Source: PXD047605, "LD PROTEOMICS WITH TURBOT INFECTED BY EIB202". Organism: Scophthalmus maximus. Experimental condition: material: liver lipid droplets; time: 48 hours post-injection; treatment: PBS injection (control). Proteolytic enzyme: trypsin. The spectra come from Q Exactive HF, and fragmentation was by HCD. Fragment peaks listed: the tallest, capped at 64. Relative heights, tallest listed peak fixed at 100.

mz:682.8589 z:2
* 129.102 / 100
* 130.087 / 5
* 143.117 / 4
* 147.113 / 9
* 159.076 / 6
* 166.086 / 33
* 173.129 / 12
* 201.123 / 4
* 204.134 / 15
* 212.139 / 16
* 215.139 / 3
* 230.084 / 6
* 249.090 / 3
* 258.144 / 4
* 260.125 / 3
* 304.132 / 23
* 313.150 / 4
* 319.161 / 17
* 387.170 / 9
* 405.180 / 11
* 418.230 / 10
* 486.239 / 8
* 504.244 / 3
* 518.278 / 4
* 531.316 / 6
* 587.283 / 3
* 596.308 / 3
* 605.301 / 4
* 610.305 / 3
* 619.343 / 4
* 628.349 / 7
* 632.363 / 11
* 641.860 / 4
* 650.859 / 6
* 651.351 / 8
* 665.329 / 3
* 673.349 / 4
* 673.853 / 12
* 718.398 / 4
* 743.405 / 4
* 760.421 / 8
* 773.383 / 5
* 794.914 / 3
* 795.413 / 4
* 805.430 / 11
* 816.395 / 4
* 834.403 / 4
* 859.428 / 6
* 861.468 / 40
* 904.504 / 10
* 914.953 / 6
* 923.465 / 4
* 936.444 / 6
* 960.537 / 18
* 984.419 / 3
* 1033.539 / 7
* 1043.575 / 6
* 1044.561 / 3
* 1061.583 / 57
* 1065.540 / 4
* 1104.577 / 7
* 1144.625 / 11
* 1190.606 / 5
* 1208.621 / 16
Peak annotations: a1 (129.102), y1-NH3 (130.087), y1 (147.113), int. TV-CO (173.129), int. TV (201.123), y2 (204.134), int. TL (215.139), int. M(ox)T (249.090), b2 (304.132), y3 (319.161), b3-H2O (387.170), b3 (405.180), y4 (418.230), b4-H2O (486.239), b4 (504.244), y5 (531.316), b5-H2O (587.283), b5 (605.301), y6 (632.363), prec-CH4SO 2+ (650.859), prec-H2O 2+ (673.853), y7 (760.421), b7-H2O (816.395), b7 (834.403), y8 (861.468), y9 (960.537), y10-H2O (1043.575), y10-NH3 (1044.561), y10 (1061.583), y11-CH4SO (1144.625), y11-H2O (1190.606), y11 (1208.621)
Top candidate: (cam)-VM(ox)TVTQTLVDGK
Estimated confidence: 0.75
Close rivals: nothing close
Measured neutral mass: 1363.703 Da